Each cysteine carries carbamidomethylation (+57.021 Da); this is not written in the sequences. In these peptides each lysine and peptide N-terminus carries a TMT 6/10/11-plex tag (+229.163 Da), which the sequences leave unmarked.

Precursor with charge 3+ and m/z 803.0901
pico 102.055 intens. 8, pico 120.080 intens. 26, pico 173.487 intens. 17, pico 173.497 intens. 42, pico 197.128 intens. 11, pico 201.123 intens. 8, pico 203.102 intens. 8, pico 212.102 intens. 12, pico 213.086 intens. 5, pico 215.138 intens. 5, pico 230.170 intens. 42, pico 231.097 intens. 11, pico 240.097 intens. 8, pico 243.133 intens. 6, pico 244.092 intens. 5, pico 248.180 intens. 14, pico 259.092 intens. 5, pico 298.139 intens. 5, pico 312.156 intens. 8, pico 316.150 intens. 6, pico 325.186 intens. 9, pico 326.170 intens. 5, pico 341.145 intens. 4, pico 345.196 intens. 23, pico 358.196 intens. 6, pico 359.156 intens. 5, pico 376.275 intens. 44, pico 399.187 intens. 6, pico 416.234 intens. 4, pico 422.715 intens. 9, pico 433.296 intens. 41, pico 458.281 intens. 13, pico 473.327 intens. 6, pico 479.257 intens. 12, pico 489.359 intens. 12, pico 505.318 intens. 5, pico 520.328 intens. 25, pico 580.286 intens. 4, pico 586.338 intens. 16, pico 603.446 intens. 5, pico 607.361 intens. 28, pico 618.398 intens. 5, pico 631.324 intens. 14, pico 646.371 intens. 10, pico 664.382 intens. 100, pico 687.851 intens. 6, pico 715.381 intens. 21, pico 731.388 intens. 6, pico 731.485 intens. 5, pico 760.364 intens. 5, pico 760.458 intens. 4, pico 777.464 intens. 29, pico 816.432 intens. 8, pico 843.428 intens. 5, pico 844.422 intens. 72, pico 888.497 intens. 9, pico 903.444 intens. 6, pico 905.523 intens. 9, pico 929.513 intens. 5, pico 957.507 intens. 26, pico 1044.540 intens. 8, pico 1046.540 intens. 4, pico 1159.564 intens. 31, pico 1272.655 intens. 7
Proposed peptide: N[Deamidated]LQEEISDLTEQLGSSGK (confidence 99%)
Modified residues: deamidation on N1
Formula: C96[13C]8H173N23[15N]2O39
Precursor mass error: -1.9 ppm
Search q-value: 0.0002
Neutral mass: 2406.248 Da
Peak assignments: 664.382: y5+; 844.422: b5+; 376.275: y1+; 230.170: whole tag; 433.296: y2+; 1159.564: b8+; 777.464: y6+; 607.361: y4+; 957.507: b6+; 520.328: y3+; 345.196: b1+; 715.381: b4+; 586.338: b3+; 458.281: b2+; 197.128: int. LT-H2O; 231.097: int. TE; 646.371: y5-H2O+; 905.523: y7+; 888.497: y7-NH3+; 201.123: int. IS; 102.055: imm E; 816.432: a5+; 1044.540: b7+; 203.102: int. TE-CO; 1272.655: b9+; 243.133: int. EI; 316.150: int. ISD; 259.092: int. EE; 213.086: int. TE-H2O; 929.513: a6+; 215.138: int. LT; 298.139: int. ISD-H2O; 359.156: int. TEQ; 341.145: int. TEQ-H2O

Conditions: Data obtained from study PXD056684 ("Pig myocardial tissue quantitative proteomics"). Biological source: Sus scrofa domesticus. The sample: strain: Large White; material: myocardial tissue. Proteins were digested with trypsin. MS/MS on Orbitrap Fusion, fragmentation by HCD.